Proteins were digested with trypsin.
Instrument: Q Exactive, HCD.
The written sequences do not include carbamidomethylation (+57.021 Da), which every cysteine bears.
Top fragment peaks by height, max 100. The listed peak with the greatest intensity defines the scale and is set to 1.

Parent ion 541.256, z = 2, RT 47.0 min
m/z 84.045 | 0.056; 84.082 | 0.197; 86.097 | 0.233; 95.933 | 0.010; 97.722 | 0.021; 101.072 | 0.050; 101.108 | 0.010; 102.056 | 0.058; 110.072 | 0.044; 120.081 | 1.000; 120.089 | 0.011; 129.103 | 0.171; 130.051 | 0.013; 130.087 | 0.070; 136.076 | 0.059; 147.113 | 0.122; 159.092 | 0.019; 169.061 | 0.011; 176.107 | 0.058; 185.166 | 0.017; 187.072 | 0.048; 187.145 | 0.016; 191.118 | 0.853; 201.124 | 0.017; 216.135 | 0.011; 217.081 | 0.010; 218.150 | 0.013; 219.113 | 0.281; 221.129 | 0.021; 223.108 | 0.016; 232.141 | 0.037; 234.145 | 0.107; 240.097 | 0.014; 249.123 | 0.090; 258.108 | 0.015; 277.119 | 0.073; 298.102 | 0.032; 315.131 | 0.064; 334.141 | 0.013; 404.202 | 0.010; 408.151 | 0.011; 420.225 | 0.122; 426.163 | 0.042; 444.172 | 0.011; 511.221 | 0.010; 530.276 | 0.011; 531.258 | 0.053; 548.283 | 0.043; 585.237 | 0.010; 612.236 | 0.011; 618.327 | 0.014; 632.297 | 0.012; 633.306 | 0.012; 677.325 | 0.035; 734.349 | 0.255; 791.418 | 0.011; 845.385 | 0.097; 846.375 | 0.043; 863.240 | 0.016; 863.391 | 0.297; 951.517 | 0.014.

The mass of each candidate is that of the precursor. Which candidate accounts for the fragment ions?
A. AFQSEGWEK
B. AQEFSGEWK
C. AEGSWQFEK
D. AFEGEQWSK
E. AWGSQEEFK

D: AFEGEQWSK.

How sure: secure
Labelled peaks: y(1) +K = 147.113, y(2) +S = 234.145, y(3) +W = 420.225, y(4) +Q = 548.283, y(5) +E = 677.325, y(6) +G = 734.349, y(7) +E = 863.391, b(2) +AF = 219.113, y(1)-H2O = 129.103, y(1)-NH3 = 130.087, y(2)-H2O = 216.135, y(4)-H2O = 530.276, y(4)-NH3 = 531.258, y(7)-H2O = 845.385, a(2) = 191.118, int. EG-H2O = 169.061, int. EG = 187.072, int. EQ-H2O = 240.097, int. FE-CO = 249.123, int. EQ = 258.108, int. FE = 277.119, int. GEQ = 315.131, int. FEG = 334.141, int. EGEQ = 444.172, imm. E-H2O = 84.045, imm. K-NH3 = 84.082, imm. Q = 101.072, imm. K = 101.108, imm. E = 102.056, imm. F = 120.081, imm. W = 159.092